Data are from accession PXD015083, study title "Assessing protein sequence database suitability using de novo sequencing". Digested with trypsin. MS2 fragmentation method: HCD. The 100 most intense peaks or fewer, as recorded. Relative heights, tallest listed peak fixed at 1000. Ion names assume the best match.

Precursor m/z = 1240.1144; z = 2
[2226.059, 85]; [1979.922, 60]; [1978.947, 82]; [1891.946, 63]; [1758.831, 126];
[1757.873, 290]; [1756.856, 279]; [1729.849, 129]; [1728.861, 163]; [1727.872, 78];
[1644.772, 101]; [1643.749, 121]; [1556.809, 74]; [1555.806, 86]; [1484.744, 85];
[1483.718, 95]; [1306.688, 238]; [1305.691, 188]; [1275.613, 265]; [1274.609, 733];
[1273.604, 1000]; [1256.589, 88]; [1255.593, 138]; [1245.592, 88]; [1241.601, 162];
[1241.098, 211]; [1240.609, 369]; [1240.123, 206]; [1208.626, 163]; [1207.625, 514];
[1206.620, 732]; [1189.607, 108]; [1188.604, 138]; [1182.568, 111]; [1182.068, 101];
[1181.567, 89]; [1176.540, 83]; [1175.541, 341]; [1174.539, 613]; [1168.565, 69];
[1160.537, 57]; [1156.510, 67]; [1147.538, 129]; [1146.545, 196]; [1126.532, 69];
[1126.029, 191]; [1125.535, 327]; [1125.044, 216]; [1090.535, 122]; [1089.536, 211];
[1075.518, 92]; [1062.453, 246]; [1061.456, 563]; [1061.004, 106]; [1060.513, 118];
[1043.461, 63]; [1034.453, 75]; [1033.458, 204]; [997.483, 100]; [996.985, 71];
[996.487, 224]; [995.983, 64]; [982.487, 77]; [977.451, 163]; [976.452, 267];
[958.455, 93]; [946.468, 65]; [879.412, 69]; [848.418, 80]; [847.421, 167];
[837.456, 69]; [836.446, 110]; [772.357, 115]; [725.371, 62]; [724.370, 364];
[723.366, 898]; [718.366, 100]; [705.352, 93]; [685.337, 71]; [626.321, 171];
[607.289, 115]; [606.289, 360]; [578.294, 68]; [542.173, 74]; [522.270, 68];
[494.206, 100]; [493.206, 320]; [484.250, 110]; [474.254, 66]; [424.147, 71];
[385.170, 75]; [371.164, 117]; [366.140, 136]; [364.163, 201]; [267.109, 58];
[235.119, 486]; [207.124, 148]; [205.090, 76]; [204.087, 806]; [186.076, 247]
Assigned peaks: 626.321 = y5 | 723.366 = y6 +P | 836.446 = y7 +L | 996.487 = y8 +C[+57.0215] | 1206.620 = y10 +PI | 1305.691 = y11 +V | 1555.806 = y13 +HI | 1727.872 = y15 +GD | 1061.456 = b10 | 1174.539 = b11 +I | 1273.604 = b12 +V | 1483.718 = b14 +PI | 1643.749 = b15 +C[+57.0215] | 1756.856 = b16 +L | 995.983 = b18^2 +PH | 1060.513 = b19^2 +E | 1125.044 = b20^2 +E | 1181.567 = b21^2 +L | 705.352 = y6-18 | 1188.604 = y10-18 | 385.170 = b4-18 | 1043.461 = b10-18 | 1156.510 = b11-18 | 1255.593 = b12-18 | 1033.458 = a10 | 1146.545 = a11 | 1728.861 = a16 | 207.124 = int PH-28 | 235.119 = int PH | 267.109 = int HE | 364.163 = int PHE | 493.206 = int PHEE | 606.289 = int PHEEL | 718.366 = int PIC[+57.0215]LPH | 494.206 = int PHEE+i | 607.289 = int PHEEL+i | 724.370 = y6+i | 725.371 = y6+2i | 837.456 = y7+i | 997.483 = y8+i | 1034.453 = a10+i | 1062.453 = b10+i | 1175.541 = b11+i | 1176.540 = b11+2i | 1182.068 = b21^2+i | 1182.568 = b21^2+2i | 1189.607 = y10-18+i | 1207.625 = y10+i | 1208.626 = y10+2i | 1256.589 = b12-18+i | 1274.609 = b12+i | 1275.613 = b12+2i | 1306.688 = y11+i | 1556.809 = y13+i | 1757.873 = b16+i
Candidate sequences:
1. LSDSVSYGDHIVPIC[+57.0215]LPHEELV - 99%
Formula: C110H171N27O36S
Monoisotopic mass: 2478.2101 Da
Precursor mass error: +1.7 ppm
Intensity explained: 67%
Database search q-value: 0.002
Protein: Haptoglobin (J7FHC4)
Peptide ends: one end was not made by the enzyme
Residues whose order the peaks leave open: L1-Y7, G8-D9, P13-I14